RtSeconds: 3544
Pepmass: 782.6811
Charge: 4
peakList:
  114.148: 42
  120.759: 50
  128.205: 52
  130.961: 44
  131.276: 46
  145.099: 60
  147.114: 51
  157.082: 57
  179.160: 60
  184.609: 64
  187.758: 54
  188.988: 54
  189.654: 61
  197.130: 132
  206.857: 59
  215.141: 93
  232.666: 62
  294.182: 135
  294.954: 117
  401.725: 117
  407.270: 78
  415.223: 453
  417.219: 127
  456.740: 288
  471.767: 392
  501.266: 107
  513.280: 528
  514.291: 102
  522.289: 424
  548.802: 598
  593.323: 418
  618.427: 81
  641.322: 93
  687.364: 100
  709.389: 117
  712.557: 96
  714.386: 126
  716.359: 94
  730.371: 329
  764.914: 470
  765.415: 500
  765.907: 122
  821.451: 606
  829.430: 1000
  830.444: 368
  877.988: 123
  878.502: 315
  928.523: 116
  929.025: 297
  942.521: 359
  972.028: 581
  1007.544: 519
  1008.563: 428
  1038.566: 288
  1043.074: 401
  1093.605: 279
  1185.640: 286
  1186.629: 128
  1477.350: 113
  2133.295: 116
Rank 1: LPHHSSAVITAASTLLTELFSNKGSGTLFK
Chance of being right: 99%
Mass error: +7.6 ppm
Intensity explained: 72%
Protein's organism: Homo sapiens
Precursor neutral mass: 3126.695 Da
Annotated peaks: 147.11 [y1], 197.13 [int(IT-H2O)], 215.14 [int(IT)], 294.18 [y2], 407.27 [y3], 415.22 [b8++], 471.77 [b9++], 513.28 [b10-H2O++], 522.29 [b10++], 548.80 [b11-H2O++], 593.32 [b12++], 641.32 [b6-H2O], 687.36 [b14++], 709.39 [y7], 714.39 [y13++], 730.37 [b7], 764.91 [y14++], 765.42 [y14++ isotope], 821.45 [y15++], 829.43 [b8], 877.99 [y16++], 928.52 [y17++], 942.52 [b9], 972.03 [b19++], 1007.54 [y19++], 1038.57 [y10], 1043.07 [y20++], 1093.61 [y21++], 1185.64 [b12]

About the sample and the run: The sample is from Homo sapiens. Enzyme used for proteolysis: trypsin. The technique used to fragment the peptides was HCD.